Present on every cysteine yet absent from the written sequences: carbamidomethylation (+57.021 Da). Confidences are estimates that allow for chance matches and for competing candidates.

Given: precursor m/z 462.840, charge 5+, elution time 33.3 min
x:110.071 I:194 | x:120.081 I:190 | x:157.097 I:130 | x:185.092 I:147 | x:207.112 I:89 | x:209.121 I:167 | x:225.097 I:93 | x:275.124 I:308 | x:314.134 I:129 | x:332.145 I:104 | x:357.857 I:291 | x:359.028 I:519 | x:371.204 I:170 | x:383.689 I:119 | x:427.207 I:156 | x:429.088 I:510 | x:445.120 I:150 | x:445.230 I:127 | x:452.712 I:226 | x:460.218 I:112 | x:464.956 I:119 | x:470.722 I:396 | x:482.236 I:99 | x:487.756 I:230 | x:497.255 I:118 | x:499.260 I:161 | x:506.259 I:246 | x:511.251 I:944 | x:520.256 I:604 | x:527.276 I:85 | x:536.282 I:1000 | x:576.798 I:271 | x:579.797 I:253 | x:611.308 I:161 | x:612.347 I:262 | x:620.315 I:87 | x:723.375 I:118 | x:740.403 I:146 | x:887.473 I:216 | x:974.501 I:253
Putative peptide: HHGLPSHSSVLSPSFQLQSHK
Certainty: 99%
Mods: none
Elemental formula: C102H156N32O30
Calculated mass: 2309.1665 Da
Explained intensity: 78%
Bond coverage: 15 of 20
From protein: Nuclear factor of activated T-cells, cytoplasmic 3 (NFATC3, Q12968)
Residues: 64-84
Protein's organism: Homo sapiens
Stretches of unproven order: P5-H7, S19-K21
Explained peaks: 110.07 [immonium H] | 120.08 [immonium F] | 157.10 [PS-CO internal] | 185.09 [PS internal] | 225.10 [SH internal] | 275.12 [b2] | 314.13 [b3-H2O] | 332.15 [b3] | 357.86 [y9^3+] | 371.20 [y3] | 383.69 [b7^2+] | 427.21 [b8^2+] | 445.23 [b4] | 460.22 [PSFQ internal] | 470.72 [b9^2+] | 482.24 [y4-NH3] | 487.76 [y8^2+] | 499.26 [y4] | 511.25 [b10-H2O^2+] | 520.26 [b10^2+] | 527.28 [y9-H2O^2+] | 536.28 [y9^2+] | 576.80 [b11^2+] | 579.80 [y10^2+] | 611.31 [b6-H2O] | 612.35 [y5] | 620.32 [b12^2+] | 723.38 [y6-NH3] | 740.40 [y6] | 887.47 [y7] | 974.50 [y8]

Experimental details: Source organism: Homo sapiens. Precursors were fragmented using HCD.